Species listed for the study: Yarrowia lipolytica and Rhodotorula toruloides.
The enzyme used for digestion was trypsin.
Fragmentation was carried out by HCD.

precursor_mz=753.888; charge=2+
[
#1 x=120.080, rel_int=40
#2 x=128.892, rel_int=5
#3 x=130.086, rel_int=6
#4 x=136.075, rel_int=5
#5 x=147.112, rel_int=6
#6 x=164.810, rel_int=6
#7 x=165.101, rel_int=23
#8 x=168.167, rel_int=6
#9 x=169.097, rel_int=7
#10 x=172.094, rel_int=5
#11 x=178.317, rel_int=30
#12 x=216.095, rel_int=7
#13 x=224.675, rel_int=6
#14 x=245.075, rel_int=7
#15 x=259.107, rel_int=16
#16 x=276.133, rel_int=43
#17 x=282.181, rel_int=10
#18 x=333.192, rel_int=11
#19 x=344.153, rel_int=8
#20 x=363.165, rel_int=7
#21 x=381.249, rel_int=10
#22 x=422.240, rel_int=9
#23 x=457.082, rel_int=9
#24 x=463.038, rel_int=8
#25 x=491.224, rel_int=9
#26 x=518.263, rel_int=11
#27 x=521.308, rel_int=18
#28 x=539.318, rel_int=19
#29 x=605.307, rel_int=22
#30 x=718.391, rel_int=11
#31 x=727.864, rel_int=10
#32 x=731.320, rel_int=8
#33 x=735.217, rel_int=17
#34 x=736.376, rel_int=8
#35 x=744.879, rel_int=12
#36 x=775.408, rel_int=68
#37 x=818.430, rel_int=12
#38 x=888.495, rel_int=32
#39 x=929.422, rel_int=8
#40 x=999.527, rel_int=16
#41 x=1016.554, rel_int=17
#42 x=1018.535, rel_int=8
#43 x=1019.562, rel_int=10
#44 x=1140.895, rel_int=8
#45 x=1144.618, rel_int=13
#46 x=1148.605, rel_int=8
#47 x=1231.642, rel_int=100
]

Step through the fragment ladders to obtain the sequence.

The neutral mass calculated from the precursor m/z 753.888 and charge 2+ is 1505.761 Da.

y series from the C-terminal end, starting value H2O + H+ (19.018):
y1 147.112: +128.094 = K
y2 333.192: +186.080 = W
y4 518.263: +185.071 = a gap that fits A + N, or G + Q (order open)
y5 605.307: +87.044 = S
y6 718.391: +113.084 = L/I
y7 775.408: +57.017 = G
y8 888.495: +113.087 = L/I
y9 1016.554: +128.059 = Q
y10 1144.618: +128.064 = Q
y11 1231.642: +87.024 = S
From the last y ion to the whole peptide (MH+): 275.13 = a gap that fits F + Q, or K + M(+15.99) (order open)

b series, read from the N-terminus, beginning at a proton (1.007):
b2 276.133: +275.126 = a gap that fits F + Q, or K + M(+15.99) (order open)
b3 363.165: +87.032 = S
b4 491.224: +128.059 = Q

From these steps alone: (275.126 Da)SQQLGLS(185.071 Da)WK. Mass does not tell L from I, so L stands for either.

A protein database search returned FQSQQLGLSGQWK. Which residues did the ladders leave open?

FQ weighs 275.127, for the gap of 275.126.
GQ weighs 185.080, for the gap of 185.071.
Peptide mass: 1505.763 Da (calculated).

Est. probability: 99%
Fragment assignments:
- Imm-F, 120.080
- y1-NH3, 130.086
- y1, 147.112
- b2-NH3, 259.107
- b2, 276.133
- y2, 333.192
- b3, 363.165
- b4, 491.224
- y4, 518.263
- y5, 605.307
- y6, 718.391
- p-H2O++, 744.879
- y7, 775.408
- y8, 888.495
- y9-NH3, 999.527
- y9, 1016.554
- y10, 1144.618
- y11, 1231.642